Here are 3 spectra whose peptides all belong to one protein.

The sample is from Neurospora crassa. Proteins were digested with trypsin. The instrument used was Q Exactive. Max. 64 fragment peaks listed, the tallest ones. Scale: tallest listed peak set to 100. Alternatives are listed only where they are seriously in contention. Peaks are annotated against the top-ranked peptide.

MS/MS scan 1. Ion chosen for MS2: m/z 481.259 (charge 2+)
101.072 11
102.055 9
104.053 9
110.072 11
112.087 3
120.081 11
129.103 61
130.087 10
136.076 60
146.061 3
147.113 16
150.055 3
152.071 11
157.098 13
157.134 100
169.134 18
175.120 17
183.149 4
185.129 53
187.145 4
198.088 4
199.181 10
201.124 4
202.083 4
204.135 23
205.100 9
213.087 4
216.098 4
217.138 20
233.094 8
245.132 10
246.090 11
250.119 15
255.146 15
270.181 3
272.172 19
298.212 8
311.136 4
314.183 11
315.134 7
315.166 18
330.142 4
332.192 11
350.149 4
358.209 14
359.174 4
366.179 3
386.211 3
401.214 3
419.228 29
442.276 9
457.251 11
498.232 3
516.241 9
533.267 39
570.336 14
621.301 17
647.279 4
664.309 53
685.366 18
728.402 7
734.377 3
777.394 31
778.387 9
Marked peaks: 147.113 is y1; 204.135 is y2; 332.192 is y3; 419.228 is y4; 533.267 is y5; 664.309 is y6; 777.394 is y7; 185.129 is b2; 298.212 is b3; 129.103 is y1-H2O; 130.087 is y1-NH3; 314.183 is y3-H2O; 315.166 is y3-NH3; 401.214 is y4-H2O; 516.241 is y5-NH3; 647.279 is y6-NH3; 157.134 is a2; 198.088 is int SQ-H2O; 202.083 is int NS; 216.098 is int SQ; 217.138 is int IM-CO; 245.132 is int IM; 246.090 is int MN; 330.142 is int NSQ; 359.174 is int IMN; 101.072 is imm. Q; 104.053 is imm. M
Peptide: ALIMNSQGK [99%]

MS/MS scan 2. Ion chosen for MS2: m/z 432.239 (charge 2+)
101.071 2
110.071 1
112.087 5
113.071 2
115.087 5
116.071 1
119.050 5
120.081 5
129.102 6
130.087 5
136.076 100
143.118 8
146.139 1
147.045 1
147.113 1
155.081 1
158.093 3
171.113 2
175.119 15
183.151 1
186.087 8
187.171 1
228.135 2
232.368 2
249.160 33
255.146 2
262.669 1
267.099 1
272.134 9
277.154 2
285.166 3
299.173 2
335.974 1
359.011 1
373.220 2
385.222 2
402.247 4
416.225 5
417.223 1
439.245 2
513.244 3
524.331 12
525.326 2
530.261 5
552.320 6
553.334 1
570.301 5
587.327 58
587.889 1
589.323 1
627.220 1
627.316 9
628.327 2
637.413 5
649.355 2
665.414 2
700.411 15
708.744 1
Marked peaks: 175.119 is y1; 402.247 is y3; 587.327 is y5; 700.411 is y6; 277.154 is b2; 158.093 is y1-NH3; 272.134 is y2-NH3; 385.222 is y3-NH3; 570.301 is y5-NH3; 249.160 is a2; 143.118 is int LG-CO; 171.113 is int LG; 186.087 is int GQ; 228.135 is int LN; 299.173 is int LGQ; 101.071 is imm. Q; 112.087 is imm. R-NH3; 136.076 is imm. Y
Peptide: YLGQLNR [90%]

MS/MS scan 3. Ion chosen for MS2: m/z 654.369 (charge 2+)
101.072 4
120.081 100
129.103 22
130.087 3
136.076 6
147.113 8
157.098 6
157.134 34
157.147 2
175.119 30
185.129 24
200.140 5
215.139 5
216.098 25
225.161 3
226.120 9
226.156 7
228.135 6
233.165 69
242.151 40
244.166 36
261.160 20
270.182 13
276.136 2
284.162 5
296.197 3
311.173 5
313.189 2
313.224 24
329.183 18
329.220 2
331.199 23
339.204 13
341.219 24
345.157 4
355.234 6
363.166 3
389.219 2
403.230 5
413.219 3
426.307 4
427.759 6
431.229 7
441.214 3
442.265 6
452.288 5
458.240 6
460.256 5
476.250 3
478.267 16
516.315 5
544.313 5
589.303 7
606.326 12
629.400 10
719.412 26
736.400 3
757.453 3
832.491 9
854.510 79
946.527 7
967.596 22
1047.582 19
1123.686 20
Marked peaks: 147.113 is y1; 244.166 is y2; 331.199 is y3; 478.267 is y4; 606.326 is y5; 719.412 is y6; 832.491 is y7; 946.527 is y8; 1047.582 is y9; 261.160 is b2; 476.250 is b4; 129.103 is y1-H2O; 130.087 is y1-NH3; 226.156 is y2-H2O; 313.189 is y3-H2O; 460.256 is y4-H2O; 589.303 is y5-NH3; 458.240 is b4-H2O; 233.165 is a2; 200.140 is int NI-CO; 215.139 is int LT; 216.098 is int TN; 228.135 is int NI; 242.151 is int LQ; 276.136 is int QF; 311.173 is int LTN-H2O; 329.183 is int LTN; 341.219 is int NIL; 345.157 is int QFS-H2O; 355.234 is int ILQ; 363.166 is int QFS; 389.219 is int LQF; 442.265 is int LTNI; 101.072 is imm. Q; 120.081 is imm. F
Peptide: FLTNILQFSPK [99%]

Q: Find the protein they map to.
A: NMDA receptor-regulated protein 1 (NCU07936, Q7S9Y2).

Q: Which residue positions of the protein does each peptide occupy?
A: ALIMNSQGK (50-58), YLGQLNR (230-236), FLTNILQFSPK (654-664).

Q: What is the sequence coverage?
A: 27 of 734 residues covered (4%).